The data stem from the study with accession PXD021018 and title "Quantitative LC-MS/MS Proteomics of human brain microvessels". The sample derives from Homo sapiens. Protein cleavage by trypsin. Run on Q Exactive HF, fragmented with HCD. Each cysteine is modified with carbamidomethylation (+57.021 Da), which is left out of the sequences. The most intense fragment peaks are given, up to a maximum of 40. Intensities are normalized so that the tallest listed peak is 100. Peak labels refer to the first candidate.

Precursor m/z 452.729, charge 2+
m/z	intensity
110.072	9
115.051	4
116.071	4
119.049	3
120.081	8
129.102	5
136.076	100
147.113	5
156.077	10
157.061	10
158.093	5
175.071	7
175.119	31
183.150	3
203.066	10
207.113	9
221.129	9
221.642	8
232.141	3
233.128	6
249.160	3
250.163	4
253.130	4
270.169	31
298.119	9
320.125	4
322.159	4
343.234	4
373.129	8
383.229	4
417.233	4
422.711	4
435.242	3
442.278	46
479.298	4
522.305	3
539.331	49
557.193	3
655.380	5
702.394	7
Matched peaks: 175.119 is y1 +R, 232.141 is y2 +G, 442.278 is y4 +PL, 221.642 is y4++, 539.331 is y5 +P, 270.169 is y5++, 702.394 is y6 +Y, 203.066 is b2 +SD, 158.093 is y1-NH3, 522.305 is y5-NH3, 175.071 is a2, 136.076 is Y immonium
ID: SDYPPLGR
Confidence: confident
Calculated monoisotopic mass: 903.4450 Da | Explained intensity: 66% | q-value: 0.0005 | Observed mass: 903.443 Da | Cleavage: one end was not made by the enzyme | Order not shown by the fragments: S1-D2, P5-L6